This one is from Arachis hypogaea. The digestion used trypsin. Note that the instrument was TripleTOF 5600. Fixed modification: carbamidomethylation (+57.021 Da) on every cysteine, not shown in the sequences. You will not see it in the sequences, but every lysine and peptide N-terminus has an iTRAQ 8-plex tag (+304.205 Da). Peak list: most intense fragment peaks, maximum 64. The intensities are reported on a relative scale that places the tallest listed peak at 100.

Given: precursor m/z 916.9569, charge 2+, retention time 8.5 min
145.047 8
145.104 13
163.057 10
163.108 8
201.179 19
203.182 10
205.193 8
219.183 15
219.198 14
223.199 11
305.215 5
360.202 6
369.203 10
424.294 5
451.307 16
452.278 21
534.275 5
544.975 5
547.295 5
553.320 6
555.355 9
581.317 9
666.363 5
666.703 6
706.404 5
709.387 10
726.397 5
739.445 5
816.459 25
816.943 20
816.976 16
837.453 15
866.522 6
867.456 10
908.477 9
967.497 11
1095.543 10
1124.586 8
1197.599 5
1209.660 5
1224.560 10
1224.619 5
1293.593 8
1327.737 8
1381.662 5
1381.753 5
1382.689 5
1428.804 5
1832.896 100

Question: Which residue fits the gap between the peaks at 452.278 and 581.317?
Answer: The distance between the peaks is 129.039, which fits the residue mass of glutamate (E), 129.043.

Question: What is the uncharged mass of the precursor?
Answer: 1831.899 Da, obtained as 2 × (m/z − 1.00728).

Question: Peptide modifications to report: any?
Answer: No modification to report.

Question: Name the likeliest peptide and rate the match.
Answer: FEQQEEESAK
Match probability: 99%

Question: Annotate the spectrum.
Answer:
mz,ion
452.278,b1
451.307,y1
837.453,b4
709.387,b3
1224.560,b7
1095.543,b6
867.456,y5
908.477,prec-NH3++
581.317,b2
1124.586,y7
1293.593,b8-H2O
553.320,a2
1381.662,y9
424.294,a1

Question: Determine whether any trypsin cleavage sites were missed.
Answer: Zero.